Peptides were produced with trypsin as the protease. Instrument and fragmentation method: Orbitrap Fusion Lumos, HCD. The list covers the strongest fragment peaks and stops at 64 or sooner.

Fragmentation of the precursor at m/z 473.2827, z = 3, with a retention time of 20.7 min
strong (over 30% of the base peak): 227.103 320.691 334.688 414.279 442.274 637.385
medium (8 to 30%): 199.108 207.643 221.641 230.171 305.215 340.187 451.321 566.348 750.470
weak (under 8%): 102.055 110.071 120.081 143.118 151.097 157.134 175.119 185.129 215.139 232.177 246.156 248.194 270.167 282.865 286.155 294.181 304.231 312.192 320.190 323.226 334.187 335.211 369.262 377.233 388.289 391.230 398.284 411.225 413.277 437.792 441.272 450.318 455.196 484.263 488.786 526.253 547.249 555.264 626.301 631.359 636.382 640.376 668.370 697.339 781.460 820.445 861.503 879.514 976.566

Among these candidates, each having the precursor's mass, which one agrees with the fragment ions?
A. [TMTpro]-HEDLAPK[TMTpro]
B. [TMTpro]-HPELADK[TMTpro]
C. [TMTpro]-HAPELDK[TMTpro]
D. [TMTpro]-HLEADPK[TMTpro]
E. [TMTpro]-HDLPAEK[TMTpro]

The peptide is [TMTpro]-HPELADK[TMTpro] (B). How many b and y ions does each candidate match? 6 for A, 15 for B, 7 for C, 6 for D and 6 for E.

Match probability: 0.99
Peak annotations:
- 102.055: imm E
- 110.071: imm H
- 157.134: internal-LA-28
- 185.129: internal-LA
- 199.108: internal-PE-28
- 221.641: b1^2
- 227.103: internal-PE
- 270.167: b2^2
- 305.215: intact tag
- 334.688: b3^2
- 340.187: internal-PEL
- 391.230: b4^2
- 411.225: internal-PELA
- 414.279: a1
- 442.274: b1
- 451.321: y1
- 484.263: b6^2
- 488.786: y6^2
- 526.253: internal-PELAD
- 566.348: y2
- 637.385: y3
- 640.376: a3
- 668.370: b3
- 750.470: y4
- 781.460: b4
- 861.503: y5-18
- 879.514: y5
- 976.566: y6